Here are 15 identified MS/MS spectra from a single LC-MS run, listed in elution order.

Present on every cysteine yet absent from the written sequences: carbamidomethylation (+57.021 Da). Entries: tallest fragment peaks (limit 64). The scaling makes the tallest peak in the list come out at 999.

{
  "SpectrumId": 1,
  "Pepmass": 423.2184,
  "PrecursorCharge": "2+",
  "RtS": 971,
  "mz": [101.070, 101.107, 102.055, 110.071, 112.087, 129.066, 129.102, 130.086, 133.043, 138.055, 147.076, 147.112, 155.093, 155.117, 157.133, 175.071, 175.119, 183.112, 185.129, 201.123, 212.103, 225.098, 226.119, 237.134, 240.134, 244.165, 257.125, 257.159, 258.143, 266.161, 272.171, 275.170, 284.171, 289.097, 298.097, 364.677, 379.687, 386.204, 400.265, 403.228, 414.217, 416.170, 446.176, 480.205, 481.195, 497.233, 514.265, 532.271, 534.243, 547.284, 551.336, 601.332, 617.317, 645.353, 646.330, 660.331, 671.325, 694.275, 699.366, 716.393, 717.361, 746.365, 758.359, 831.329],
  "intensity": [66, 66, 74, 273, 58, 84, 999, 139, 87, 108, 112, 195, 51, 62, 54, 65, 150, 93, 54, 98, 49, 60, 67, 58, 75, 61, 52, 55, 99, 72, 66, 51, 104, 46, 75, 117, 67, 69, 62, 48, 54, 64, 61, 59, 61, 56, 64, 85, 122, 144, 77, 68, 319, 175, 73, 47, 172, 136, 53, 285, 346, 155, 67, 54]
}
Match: VEGCKPR, 98%
Fragment matches:
ion	m/z
y1	175.119
y2	272.171
y3	400.265
y5	617.317
y6	746.365
b4	446.176
b6	671.325
y6-18^2	364.677
a2	201.123
a3	258.143
prec-18^2	414.217
imm K	101.107
imm E	102.055
imm R-17	112.087
imm C(cam)	133.043

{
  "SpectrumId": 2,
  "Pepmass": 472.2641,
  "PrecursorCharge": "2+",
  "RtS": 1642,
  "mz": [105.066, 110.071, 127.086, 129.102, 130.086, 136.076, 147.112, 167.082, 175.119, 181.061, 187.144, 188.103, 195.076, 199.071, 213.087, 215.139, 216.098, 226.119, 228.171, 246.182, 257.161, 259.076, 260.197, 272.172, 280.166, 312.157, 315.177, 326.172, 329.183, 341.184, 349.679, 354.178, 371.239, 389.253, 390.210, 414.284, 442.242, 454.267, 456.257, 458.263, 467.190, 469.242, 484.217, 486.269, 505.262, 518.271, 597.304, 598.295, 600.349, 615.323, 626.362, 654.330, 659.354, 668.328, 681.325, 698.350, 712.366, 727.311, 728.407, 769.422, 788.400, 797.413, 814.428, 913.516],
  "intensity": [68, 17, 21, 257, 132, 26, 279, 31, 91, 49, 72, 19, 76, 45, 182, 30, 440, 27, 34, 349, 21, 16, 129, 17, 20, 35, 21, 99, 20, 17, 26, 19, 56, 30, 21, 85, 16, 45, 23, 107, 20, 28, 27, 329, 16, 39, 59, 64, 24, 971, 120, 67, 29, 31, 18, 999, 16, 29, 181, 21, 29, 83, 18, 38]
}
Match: TLRDPDVK, 99%
Fragment matches:
ion	m/z
y1	147.112
y2	246.182
y4	458.263
b2	215.139
b3	371.239
b4	486.269
b6	698.350
b6^2	349.679
b7	797.413
y1-18	129.102
y1-17	130.086
y2-18	228.171
y6-17	712.366
b4-17	469.242
b6-17	681.325
b7-18^2	390.210
a2	187.144
a7	769.422
int(DP)	213.087
int(PDV)	312.157
int(RDPD)	484.217

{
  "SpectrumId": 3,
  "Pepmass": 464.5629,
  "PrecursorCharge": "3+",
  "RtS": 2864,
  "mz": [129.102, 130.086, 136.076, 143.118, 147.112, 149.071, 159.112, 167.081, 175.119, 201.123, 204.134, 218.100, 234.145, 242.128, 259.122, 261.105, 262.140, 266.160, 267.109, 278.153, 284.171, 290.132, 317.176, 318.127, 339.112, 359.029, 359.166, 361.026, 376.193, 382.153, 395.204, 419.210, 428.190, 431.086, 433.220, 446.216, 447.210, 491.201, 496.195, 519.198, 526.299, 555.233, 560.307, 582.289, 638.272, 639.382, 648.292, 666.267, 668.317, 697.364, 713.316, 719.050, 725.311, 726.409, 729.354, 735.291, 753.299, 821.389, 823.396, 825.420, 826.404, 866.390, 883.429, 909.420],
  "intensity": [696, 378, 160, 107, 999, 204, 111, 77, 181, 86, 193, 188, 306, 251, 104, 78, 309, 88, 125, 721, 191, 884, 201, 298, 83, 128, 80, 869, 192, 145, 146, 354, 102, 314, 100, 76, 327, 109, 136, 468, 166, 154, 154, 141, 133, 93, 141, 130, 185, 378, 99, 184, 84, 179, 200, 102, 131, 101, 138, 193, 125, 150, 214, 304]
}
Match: RDSCFSLIEHK, 99%
Fragment matches:
ion	m/z
y1	147.112
y2	284.171
y4	526.299
y5	639.382
y6	726.409
b3	359.166
b4	519.198
b5	666.267
b6	753.299
b7	866.390
y1-18	129.102
y1-17	130.086
y2-18	266.160
y3-18	395.204
b6-18	735.291
a4	491.201
a5	638.272

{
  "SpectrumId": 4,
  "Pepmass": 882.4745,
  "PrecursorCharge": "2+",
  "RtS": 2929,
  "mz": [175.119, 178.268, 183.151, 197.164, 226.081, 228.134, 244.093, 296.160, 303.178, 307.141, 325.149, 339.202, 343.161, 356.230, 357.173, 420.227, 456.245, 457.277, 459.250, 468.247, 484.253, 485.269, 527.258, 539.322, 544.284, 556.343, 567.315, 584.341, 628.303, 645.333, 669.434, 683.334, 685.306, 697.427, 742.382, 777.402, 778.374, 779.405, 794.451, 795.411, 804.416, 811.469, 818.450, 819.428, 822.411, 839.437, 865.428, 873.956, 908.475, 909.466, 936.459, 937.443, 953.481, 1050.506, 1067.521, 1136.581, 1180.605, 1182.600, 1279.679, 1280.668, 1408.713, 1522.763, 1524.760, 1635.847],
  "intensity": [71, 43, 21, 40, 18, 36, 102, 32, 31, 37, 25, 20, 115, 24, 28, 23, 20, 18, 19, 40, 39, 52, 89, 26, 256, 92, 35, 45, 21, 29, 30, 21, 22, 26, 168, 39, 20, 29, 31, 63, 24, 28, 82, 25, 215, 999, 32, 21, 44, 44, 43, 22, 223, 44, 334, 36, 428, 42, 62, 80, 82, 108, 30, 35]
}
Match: KINEVLNNPPTPGSQR, 99%
Fragment matches:
ion	m/z
y1	175.119
y2	303.178
y5	544.284
y6	645.333
y7	742.382
y8	839.437
y8^2	420.227
y9	953.481
y10	1067.521
y11	1180.605
y12	1279.679
y13	1408.713
y14	1522.763
y15	1635.847
b3	356.230
b4	485.269
b5	584.341
b6	697.427
b7	811.469
b15^2	795.411
y5-17	527.258
y6-17	628.303
y8-17	822.411
y9-17	936.459
y10-17	1050.506
b3-17	339.202
b4-17	468.247
b5-17	567.315
b7-17	794.451
b8-17	908.475
a4	457.277
a5	556.343
a6	669.434
prec-17^2	873.956
int(NE-18)	226.081
int(IN)	228.134
int(NE)	244.093
int(PPT)	296.160
int(NEV-18)	325.149
int(NEV)	343.161
int(INEV)	456.245

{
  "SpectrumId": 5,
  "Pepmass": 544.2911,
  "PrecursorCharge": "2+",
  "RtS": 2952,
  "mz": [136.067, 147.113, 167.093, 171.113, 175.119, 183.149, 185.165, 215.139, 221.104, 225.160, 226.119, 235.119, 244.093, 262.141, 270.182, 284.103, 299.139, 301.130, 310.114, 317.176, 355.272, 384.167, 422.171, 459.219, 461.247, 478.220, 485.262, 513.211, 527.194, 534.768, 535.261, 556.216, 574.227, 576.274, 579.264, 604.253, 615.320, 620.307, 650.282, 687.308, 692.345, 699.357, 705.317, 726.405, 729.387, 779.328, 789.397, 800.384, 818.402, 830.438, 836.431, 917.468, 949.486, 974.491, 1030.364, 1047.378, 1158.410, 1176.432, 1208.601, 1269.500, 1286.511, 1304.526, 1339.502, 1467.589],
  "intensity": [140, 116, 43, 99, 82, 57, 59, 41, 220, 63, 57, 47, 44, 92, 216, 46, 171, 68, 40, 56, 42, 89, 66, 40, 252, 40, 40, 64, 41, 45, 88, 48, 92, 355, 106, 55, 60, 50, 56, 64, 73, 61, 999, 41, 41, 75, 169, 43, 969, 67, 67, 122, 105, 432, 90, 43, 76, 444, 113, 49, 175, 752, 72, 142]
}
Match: LGVIEDTANR, 99%
Fragment matches:
ion	m/z
y1	175.119
y4	461.247
y5	576.274
y6	705.317
y7	818.402
y8	917.468
y9	974.491
b2	171.113
b3	270.182
y6-18	687.308
y7-18	800.384

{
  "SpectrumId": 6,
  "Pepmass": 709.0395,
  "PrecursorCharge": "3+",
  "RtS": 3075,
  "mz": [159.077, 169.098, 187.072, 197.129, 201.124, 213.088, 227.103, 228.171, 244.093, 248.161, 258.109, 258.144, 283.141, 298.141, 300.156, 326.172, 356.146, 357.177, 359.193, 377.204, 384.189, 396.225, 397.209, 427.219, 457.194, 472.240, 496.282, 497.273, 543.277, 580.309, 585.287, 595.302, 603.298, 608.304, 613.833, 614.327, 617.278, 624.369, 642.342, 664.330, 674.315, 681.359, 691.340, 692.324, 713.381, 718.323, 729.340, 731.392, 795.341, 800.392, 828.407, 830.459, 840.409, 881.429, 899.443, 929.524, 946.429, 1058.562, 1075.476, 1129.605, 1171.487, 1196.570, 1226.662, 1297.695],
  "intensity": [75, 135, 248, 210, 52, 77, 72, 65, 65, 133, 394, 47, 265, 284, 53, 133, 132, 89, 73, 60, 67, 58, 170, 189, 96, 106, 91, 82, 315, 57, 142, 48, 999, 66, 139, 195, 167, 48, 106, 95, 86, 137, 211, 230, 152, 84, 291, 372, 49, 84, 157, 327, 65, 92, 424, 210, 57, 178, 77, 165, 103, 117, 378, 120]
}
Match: DAAVKEDVAPAEVVKPEETK, 99%
Fragment matches:
ion	m/z
y2	248.161
y3	377.204
y5	603.298
y6	731.392
y7	830.459
y8	929.524
y9	1058.562
y10	1129.605
y11	1226.662
y11^2	613.833
y12	1297.695
b2	187.072
b3	258.109
b4	357.177
b7	729.340
b8	828.407
b9	899.443
b12	1196.570
y3-18	359.193
y5-18	585.287
y6-18	713.381
b9-18	881.429
a2	159.077
int(AP)	169.098
int(PE)	227.103
int(VK)	228.171
int(KE)	258.144
int(PAE)	298.141
int(AEV)	300.156
int(PEE)	356.146
int(PAEV)	397.209
int(PEET)	457.194
int(VKED)	472.240
int(PAEVVK)	624.369

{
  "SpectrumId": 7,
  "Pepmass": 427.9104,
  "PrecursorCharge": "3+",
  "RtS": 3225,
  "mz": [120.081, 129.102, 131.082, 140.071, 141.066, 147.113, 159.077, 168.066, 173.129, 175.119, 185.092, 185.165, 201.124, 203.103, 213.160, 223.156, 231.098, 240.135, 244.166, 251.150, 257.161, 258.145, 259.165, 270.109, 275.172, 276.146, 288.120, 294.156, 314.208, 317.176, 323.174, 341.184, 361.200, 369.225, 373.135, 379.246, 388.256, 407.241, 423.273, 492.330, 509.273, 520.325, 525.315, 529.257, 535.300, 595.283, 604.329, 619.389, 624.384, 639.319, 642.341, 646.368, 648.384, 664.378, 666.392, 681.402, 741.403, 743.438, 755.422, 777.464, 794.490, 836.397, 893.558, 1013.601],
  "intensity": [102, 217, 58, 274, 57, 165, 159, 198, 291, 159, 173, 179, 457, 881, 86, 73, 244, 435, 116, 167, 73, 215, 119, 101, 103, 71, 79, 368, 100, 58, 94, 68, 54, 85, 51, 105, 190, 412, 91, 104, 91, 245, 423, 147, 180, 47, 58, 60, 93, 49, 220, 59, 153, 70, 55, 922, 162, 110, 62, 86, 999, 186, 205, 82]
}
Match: TEGTVLGVHLQK, 99%
Fragment matches:
ion	m/z
y1	147.113
y2	275.172
y3	388.256
y4	525.315
y5	624.384
y6	681.402
y7	794.490
y8	893.558
b2	231.098
b3	288.120
y1-18	129.102
y2-18	257.161
y2-17	258.145
y6-17	664.378
y7-17	777.464
b3-18	270.109
a2	203.103
int(GT-28)	131.082
int(GT-18)	141.066
int(GT)	159.077
int(TV-28)	173.129
int(VL-28)	185.165
int(TV)	201.124
int(VL)	213.160
int(HL-28)	223.156
int(HL)	251.150
int(GVH)	294.156
int(TVL)	314.208
int(LGVH)	407.241

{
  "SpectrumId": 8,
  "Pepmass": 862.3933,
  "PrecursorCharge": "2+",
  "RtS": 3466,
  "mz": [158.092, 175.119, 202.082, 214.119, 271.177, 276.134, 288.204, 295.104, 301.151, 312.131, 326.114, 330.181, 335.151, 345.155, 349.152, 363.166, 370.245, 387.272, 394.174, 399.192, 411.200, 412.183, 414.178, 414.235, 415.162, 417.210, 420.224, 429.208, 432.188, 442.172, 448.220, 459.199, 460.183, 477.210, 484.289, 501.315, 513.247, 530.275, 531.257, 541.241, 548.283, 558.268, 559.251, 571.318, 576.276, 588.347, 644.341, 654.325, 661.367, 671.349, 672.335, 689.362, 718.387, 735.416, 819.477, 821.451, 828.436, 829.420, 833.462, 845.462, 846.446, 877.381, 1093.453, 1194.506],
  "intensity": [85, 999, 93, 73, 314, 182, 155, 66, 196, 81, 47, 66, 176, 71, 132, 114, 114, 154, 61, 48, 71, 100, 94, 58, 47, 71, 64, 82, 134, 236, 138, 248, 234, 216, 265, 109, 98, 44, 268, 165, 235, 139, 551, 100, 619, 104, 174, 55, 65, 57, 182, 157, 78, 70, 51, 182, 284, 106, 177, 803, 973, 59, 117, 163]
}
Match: ITDSLTSEEQVADCR, 90%
Fragment matches:
ion	m/z
y1	175.119
y2	335.151
y7	877.381
y9	1093.453
y10	1194.506
b5	530.275
y1-17	158.092
b4-18	399.192

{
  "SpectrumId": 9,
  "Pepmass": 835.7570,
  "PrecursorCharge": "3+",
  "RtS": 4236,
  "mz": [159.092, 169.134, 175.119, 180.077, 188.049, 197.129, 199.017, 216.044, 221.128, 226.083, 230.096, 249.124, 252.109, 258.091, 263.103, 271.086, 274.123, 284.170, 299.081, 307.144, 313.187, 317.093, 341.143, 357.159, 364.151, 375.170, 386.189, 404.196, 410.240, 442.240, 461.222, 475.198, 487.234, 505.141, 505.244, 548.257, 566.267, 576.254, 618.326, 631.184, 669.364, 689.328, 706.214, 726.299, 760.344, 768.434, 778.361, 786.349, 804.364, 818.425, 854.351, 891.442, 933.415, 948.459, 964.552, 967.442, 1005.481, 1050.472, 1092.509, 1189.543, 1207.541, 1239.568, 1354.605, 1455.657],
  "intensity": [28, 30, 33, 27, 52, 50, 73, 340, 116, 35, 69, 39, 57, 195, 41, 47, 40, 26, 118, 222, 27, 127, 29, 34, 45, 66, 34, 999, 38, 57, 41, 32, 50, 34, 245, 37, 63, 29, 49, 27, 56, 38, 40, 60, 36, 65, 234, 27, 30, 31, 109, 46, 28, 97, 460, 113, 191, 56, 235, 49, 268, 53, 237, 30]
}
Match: NHNSLCQLTEGTSVPVVNIASHK, 90%
Fragment matches:
ion	m/z
y2	284.170
y4	442.240
y6	669.364
y7	768.434
y9	964.552
b2	252.109
b5	566.267
b6	726.299
b7	854.351
b8	967.442
b5-18	548.257
b9-18	1050.472

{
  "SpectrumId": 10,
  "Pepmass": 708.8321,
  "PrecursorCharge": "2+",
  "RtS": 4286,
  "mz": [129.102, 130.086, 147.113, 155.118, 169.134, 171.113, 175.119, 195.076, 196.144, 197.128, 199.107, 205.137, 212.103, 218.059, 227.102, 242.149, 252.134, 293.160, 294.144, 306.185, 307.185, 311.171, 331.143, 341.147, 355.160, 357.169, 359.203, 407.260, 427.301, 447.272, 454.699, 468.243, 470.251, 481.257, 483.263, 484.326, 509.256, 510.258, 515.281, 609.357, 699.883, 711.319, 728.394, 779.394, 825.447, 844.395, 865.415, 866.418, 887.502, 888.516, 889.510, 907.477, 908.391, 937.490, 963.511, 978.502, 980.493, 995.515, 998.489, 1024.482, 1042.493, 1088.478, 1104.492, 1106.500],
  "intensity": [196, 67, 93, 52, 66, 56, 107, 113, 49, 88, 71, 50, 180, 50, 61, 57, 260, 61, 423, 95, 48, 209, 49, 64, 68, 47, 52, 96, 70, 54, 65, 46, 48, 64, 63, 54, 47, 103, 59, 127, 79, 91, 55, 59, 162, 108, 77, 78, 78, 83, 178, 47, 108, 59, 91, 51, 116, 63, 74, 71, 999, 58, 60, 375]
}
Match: NPVPTPSWDTM(+15.99)R, 90%
Fragment matches:
ion	m/z
y1	175.119
y7	908.391
y7^2	454.699
y9	1106.500
b2	212.103
b3	311.171
y3-64	359.203
y7-64	844.395
y9-64	1042.493
y9-18	1088.478
b2-17	195.076
b3-18	293.160
b3-17	294.144

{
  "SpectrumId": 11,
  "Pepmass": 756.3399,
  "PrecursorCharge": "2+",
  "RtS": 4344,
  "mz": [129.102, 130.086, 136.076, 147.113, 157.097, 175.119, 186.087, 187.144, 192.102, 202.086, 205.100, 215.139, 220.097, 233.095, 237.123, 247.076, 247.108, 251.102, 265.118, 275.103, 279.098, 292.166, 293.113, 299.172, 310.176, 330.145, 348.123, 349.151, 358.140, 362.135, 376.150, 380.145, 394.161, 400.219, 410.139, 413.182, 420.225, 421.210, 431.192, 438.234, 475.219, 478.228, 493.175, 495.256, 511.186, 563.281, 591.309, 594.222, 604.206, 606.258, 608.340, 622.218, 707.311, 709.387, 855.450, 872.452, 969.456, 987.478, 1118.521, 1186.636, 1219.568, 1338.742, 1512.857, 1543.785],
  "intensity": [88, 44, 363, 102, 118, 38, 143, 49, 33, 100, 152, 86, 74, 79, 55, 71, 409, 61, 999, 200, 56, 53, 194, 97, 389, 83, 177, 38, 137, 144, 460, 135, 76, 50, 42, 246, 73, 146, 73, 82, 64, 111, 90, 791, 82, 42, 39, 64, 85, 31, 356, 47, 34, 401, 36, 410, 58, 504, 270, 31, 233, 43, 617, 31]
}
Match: EYTMDYTIGQYK, 99%
Fragment matches:
ion	m/z
y1	147.113
y2	310.176
y3	438.234
y4	495.256
y5	608.340
y6	709.387
y7	872.452
y8	987.478
y9	1118.521
y10	1219.568
b2	293.113
b3	394.161
y1-18	129.102
y1-17	130.086
y2-18	292.166
y3-18	420.225
y3-17	421.210
y4-17	478.228
y5-17	591.309
b2-18	275.103
b3-18	376.150
b5-18	622.218
a2	265.118
int(GQ)	186.087
int(TI-28)	187.144
int(TM-28)	205.100
int(TI)	215.139
int(TM)	233.095
int(MD)	247.076
int(DY-28)	251.102
int(DY)	279.098
int(IGQ)	299.172
int(TMD)	348.123
int(GQY)	349.151
int(DYT-18)	362.135
int(DYT)	380.145
int(TIGQ)	400.219
int(MDY)	410.139
int(YTMD)	511.186
imm Y	136.076

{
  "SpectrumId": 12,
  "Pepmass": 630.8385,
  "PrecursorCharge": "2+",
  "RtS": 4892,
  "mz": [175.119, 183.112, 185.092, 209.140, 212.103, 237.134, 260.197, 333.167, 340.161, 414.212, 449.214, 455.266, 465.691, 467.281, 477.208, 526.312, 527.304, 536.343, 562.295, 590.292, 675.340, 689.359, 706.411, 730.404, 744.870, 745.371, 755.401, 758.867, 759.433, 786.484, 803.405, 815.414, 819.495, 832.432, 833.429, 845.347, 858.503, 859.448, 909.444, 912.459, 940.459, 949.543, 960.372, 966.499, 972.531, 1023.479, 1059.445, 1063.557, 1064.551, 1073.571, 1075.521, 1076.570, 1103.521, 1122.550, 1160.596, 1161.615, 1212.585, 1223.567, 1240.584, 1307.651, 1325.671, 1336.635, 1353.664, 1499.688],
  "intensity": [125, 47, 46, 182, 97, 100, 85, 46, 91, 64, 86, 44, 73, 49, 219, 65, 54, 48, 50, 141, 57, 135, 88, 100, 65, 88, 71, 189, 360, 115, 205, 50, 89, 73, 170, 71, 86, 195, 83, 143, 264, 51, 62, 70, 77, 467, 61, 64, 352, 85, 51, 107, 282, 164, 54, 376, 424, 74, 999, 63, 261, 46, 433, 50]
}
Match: SPSMVPLIMASK, 90%
Fragment matches:
ion	m/z
y7	759.433
y8	858.503
y10	1076.570
b2	185.092
y9-17	972.531

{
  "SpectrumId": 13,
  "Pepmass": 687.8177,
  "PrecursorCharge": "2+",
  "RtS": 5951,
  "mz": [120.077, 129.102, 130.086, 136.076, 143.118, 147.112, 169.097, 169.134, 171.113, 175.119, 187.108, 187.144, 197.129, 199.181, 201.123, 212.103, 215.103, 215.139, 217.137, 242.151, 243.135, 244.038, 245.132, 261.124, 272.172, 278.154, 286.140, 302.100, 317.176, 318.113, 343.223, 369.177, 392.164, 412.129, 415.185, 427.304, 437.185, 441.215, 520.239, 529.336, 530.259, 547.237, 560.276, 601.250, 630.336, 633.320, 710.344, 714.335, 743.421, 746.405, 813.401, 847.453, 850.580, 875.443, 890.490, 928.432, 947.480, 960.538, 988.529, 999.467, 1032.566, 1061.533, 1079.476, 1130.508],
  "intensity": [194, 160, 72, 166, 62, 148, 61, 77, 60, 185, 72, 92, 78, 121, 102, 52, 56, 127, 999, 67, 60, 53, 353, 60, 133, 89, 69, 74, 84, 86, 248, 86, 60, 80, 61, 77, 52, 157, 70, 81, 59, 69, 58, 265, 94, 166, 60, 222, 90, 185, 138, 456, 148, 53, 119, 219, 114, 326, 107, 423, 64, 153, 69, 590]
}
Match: MIMADVLCYMK, 99%
Fragment matches:
ion	m/z
y1	147.112
y2	278.154
y3	441.215
y4	601.250
y5	714.335
y6	813.401
y7	928.432
y8	999.467
y9	1130.508
b2	245.132
y1-18	129.102
y1-17	130.086
y2-17	261.124
b9-18	1079.476
a2	217.137
int(DV-28)	187.108
int(DV)	215.103
int(ADV)	286.140
int(MAD)	318.113
int(LCY)	437.185
imm Y	136.076

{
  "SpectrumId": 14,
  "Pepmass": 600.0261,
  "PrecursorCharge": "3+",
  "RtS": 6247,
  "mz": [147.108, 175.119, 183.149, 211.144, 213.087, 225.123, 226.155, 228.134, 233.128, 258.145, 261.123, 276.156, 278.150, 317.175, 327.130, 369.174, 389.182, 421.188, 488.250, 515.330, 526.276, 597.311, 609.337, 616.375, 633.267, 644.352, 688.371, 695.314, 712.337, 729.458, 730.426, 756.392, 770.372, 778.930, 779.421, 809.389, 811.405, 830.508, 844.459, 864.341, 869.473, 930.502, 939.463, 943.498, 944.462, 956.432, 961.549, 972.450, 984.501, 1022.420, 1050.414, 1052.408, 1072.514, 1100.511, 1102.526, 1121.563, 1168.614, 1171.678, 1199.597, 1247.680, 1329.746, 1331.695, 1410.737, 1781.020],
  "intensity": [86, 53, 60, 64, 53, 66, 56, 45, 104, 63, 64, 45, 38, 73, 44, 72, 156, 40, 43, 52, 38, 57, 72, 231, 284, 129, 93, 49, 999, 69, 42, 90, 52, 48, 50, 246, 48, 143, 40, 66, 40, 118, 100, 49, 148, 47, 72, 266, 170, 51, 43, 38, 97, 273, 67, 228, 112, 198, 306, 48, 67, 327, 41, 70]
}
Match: QGISLKPLMTLTQVLR, 90%
Fragment matches:
ion	m/z
y1	175.119
y4	515.330
y5	616.375
y6	729.458
y7	830.508
y8	961.549
y10	1171.678
b4-17	369.174

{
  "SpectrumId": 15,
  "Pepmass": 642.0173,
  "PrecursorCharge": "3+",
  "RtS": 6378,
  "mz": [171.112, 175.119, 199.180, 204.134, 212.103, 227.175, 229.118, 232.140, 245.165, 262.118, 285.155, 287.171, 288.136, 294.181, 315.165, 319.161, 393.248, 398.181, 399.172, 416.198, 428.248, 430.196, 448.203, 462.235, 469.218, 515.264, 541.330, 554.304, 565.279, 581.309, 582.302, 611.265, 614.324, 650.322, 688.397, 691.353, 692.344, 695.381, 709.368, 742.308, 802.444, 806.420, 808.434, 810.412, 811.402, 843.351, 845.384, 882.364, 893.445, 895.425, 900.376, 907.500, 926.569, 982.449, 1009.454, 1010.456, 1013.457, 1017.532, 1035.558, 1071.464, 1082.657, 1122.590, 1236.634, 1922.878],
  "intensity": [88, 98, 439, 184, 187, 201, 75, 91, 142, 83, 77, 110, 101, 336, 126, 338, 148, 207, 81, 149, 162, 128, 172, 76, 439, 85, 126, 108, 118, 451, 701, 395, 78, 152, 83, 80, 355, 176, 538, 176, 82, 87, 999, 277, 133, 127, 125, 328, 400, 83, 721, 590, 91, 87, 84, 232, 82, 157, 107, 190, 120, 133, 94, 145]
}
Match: ILGSGLFNSQVVQGMVFK, 99%
Fragment matches:
ion	m/z
y2	294.181
y3	393.248
y5	581.309
y6	709.368
y7	808.434
y8	907.500
y9	1035.558
y10	1122.590
y11	1236.634
b2	227.175
b5	428.248
b6	541.330
b7	688.397
b8	802.444
b10	1017.532
y6-17	692.344
a2	199.180
int(VQG)	285.155
int(GMV)	288.136
int(SQV)	315.165
int(VQGM)	416.198
int(LFNS)	462.235

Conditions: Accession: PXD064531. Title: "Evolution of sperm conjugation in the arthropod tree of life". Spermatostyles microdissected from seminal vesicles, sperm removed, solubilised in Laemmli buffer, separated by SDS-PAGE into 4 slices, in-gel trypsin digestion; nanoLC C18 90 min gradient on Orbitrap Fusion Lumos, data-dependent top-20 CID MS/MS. Sample conditions: organism: Cuerna striata; material: spermatostyles (pooled from several males); extract: SDS-PAGE gel slice, in-gel tryptic digest; fraction: gel slice 3. Proteolysis: trypsin. Instrument | Orbitrap Fusion Lumos.